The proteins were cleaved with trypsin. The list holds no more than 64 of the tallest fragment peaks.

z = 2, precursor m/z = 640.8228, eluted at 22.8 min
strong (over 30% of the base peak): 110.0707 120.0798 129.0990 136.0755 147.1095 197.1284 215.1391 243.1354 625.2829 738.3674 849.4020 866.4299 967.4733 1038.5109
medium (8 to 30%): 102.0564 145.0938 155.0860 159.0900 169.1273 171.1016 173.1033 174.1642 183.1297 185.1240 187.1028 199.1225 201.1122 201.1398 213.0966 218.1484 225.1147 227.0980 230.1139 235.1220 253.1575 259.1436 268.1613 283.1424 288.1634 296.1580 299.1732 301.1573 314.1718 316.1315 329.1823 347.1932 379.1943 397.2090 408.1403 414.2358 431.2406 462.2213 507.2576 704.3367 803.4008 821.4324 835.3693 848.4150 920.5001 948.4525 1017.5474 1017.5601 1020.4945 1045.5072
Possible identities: {"ELATQIYDEAK": 0.99}
Molecular formula: C56H89N13O21; Theoretical neutral mass: 1279.6296 Da; Precursor error: +1.1 ppm; Explained intensity: 49%; Bonds covered: 8 of 10; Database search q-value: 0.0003; Precursor neutral mass: 1279.631 Da
Interpreted peaks: 102.0564 -> a1; 136.0755 -> immonium Y; 215.1391 -> a2; 218.1484 -> y2; 230.1139 -> internal TQ; 243.1354 -> b2; 296.1580 -> b3-H2O; 314.1718 -> b3; 329.1823 -> y3-H2O; 347.1932 -> y3; 397.2090 -> b4-H2O; 408.1403 -> internal YDE; 414.2358 -> internal LATQ; 462.2213 -> y4; 625.2829 -> y5; 738.3674 -> y6; 848.4150 -> y7-H2O; 849.4020 -> y7-NH3; 866.4299 -> y7; 967.4733 -> y8; 1020.4945 -> y9-H2O; 1038.5109 -> y9